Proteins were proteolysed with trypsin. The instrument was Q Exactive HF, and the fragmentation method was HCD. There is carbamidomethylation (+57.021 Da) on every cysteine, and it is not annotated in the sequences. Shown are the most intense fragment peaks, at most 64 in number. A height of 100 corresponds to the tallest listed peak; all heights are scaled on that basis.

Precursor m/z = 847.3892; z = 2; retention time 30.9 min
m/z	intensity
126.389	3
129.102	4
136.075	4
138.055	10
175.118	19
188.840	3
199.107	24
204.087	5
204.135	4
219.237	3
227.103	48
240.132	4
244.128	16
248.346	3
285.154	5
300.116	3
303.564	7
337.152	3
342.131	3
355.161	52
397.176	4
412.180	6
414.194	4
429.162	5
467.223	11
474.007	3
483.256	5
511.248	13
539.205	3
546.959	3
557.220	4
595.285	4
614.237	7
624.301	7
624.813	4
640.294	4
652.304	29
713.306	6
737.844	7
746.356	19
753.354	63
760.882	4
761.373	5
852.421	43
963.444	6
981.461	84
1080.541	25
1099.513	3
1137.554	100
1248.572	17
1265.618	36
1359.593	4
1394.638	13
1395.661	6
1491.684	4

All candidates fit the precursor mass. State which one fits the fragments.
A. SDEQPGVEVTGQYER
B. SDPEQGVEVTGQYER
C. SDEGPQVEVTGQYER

Answer: B

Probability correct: 99%
Fragment assignments: 175.12 y(1), 467.22 y(3), 595.29 y(4), 652.30 y(5), 753.35 y(6), 852.42 y(7), 981.46 y(8), 1080.54 y(9), 1137.55 y(10), 1265.62 y(11), 1394.64 y(12), 1491.68 y(13), 746.36 y(13)^2, 300.12 b(3), 429.16 b(4), 557.22 b(5), 614.24 b(6), 713.31 b(7), 963.44 y(8)-H2O, 1248.57 y(11)-NH3, 624.30 y(11)-H2O^2, 737.84 y(13)-NH3^2, 539.21 b(5)-H2O, 199.11 int(PE-CO), 227.10 int(PE), 285.15 int(QGV), 337.15 int(PEQ-H2O), 342.13 int(DPE), 355.16 int(PEQ), 412.18 int(PEQG), 414.19 int(EQGV), 511.25 int(PEQGV), 640.29 int(PEQGVE), 136.08 Imm-Y